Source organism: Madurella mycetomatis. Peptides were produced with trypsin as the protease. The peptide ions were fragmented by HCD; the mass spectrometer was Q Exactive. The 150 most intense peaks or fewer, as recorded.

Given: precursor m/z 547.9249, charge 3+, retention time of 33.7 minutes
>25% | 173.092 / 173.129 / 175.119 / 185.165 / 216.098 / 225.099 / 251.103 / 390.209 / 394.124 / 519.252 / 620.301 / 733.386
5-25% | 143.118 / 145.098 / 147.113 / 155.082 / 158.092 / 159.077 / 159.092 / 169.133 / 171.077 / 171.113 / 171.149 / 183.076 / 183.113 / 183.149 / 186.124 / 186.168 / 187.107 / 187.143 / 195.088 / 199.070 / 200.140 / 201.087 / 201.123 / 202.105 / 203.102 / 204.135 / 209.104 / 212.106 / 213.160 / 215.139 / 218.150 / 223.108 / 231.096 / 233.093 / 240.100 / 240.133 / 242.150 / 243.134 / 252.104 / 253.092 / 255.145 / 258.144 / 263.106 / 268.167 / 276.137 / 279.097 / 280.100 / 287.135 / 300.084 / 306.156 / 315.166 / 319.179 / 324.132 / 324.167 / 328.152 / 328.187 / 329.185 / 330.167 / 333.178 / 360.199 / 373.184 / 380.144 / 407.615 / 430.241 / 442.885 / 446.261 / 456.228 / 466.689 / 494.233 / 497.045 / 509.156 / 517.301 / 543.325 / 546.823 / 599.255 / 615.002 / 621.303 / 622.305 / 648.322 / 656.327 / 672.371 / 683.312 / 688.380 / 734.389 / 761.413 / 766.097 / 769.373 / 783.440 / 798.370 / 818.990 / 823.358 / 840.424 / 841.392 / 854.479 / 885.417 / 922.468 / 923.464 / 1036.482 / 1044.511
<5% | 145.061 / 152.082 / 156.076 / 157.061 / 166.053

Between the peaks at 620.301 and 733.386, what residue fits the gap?
It works out to 113.085, which fits leucine or isoleucine (L/I) (residue mass 113.084).

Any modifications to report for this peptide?
No, none to report.

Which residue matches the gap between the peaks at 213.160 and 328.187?
A difference of 115.027 is observed; it matches aspartate (D), residue mass 115.027.

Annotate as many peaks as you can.
175.119 y1, 390.209 y3, 519.252 y4, 620.301 y5, 733.386 y6, 213.160 b2, 328.187 b3, 158.092 y1-NH3, 373.184 y3-NH3, 185.165 a2, 394.124 internal DYD, 509.156 internal DYDD, 186.168 a2 iso1, 621.303 y5 iso1, 622.305 y5 iso2, 734.389 y6 iso1

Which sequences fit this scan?
IVDYDDSTLTENTR (prob. 99%)